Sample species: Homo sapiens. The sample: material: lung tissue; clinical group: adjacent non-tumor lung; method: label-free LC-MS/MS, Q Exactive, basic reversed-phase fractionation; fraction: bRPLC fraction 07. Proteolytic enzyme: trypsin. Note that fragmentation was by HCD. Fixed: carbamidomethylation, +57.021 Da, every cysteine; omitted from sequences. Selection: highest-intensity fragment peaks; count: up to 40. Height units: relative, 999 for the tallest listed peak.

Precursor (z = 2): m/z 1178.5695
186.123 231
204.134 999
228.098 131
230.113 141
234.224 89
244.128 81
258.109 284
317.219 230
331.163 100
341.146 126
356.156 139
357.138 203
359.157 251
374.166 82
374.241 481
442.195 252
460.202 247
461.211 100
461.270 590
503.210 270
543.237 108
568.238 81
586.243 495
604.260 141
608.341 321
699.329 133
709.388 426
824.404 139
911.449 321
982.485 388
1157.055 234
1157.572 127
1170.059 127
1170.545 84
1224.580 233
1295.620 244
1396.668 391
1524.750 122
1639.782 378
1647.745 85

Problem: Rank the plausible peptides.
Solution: [+43.0058]-TTQETIDKTANQASDTFSGIGK, near certain

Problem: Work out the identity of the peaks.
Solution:
186.123  y2-H2O
204.134  y2
228.098  b2-H2O
230.113  internal TQ
244.128  internal DK
258.109  internal QE
317.219  y3
341.146  internal TQE-H2O
356.156  b3-H2O
357.138  b3-NH3
359.157  internal TQE
374.166  b3
374.241  y4
460.202  internal TQET
461.270  y5
503.210  b4
586.243  b5-H2O
604.260  b5
608.341  y6
699.329  b6-H2O
709.388  y7
911.449  y9
982.485  y10
1170.059  precursor-NH3²⁺
1224.580  y12
1295.620  y13
1396.668  y14
1524.750  y15
1639.782  y16
1647.745  b15

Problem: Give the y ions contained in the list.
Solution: y2, y3, y4, y5, y6, y7, y9, y10, y12, y13, y14, y15 and y16.

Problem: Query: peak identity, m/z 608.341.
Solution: Ion y6 is the peak at m/z 608.341: the last 6 residues (FSGIGK), charge 1+.

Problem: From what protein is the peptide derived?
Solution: Adipogenesis regulatory factor (ADIRF, Q15847), residues 49 to 70.

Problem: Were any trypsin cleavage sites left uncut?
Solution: 1 found, after K8.